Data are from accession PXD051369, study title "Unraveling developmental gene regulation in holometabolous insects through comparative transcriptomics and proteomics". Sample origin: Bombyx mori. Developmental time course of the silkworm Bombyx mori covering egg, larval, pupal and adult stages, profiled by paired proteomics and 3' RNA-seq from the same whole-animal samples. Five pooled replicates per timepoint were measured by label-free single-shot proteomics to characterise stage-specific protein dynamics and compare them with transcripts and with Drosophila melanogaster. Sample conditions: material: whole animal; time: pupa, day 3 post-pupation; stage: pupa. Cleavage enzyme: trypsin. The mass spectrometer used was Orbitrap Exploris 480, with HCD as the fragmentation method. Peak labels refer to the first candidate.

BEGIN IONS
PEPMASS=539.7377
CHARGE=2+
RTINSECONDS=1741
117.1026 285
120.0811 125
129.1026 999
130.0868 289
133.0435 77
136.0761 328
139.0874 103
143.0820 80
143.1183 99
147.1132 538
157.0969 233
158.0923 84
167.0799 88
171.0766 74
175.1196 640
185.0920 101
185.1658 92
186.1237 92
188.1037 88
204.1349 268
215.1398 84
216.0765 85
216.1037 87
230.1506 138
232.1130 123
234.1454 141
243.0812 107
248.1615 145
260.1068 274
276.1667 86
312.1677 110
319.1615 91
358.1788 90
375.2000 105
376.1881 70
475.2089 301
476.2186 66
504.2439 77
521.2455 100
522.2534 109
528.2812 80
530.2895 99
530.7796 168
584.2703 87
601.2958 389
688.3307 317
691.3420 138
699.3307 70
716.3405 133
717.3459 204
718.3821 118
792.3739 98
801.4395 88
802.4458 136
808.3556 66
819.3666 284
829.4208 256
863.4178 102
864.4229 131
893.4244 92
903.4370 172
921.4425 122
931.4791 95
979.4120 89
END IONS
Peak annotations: {"y(1)-H2O+": 129.10, "y(1)-NH3+": 130.09, "immonium C(cam)": 133.04, "y(1)+": 147.11, "a(2)+": 232.11, "b(2)+": 260.11, "y(3)+": 375.20, "y(4)+": 504.24, "y(5)-NH3+": 584.27, "y(5)+": 601.30, "y(6)+": 688.33, "y(7)+": 819.37, "y(8)+": 979.41}
Putative IDs:
1. VC[+57.0215]MSPENNK [0.99]
Mods: carbamidomethylation on C2
Calculated mass: 1077.4583 Da
Mass error: +2.3 ppm
Intensity explained: 34%
Backbone bonds with an ion: 7 of 8
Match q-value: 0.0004
Protein match: Integrin beta (100313947, D1MBK3)
Protein positions: 630-638
Organism: Bombyx mori
Residues whose order the peaks leave open: none